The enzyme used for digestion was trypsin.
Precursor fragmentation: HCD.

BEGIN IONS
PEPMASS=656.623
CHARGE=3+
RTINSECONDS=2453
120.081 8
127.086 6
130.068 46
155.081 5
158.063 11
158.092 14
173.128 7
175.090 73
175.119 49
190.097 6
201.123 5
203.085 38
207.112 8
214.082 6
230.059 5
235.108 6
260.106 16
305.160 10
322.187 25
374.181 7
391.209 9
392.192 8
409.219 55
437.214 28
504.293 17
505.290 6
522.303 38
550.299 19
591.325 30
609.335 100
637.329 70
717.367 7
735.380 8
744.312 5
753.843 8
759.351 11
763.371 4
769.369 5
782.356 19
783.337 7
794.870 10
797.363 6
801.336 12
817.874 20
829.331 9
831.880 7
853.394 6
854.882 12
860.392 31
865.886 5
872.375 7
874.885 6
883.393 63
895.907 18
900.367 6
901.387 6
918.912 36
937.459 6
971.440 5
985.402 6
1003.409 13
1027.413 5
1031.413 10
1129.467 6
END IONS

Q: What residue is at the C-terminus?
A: It is arginine (R).

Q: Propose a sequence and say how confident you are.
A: FDADYAEKMAGC(cam)SLSFR (99%)

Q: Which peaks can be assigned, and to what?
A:
* 175.119 = y1
* 322.187 = y2
* 409.219 = y3
* 522.303 = y4
* 609.335 = y5
* 769.369 = y6
* 817.874 = y14^2
* 853.394 = y15^2
* 158.092 = y1-17
* 305.160 = y2-17
* 391.209 = y3-18
* 392.192 = y3-17
* 504.293 = y4-18
* 591.325 = y5-18
* 235.108 = a2
* 260.106 = int. MAG
* 120.081 = Imm-F

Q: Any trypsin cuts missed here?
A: The sequence shows 1: after K8.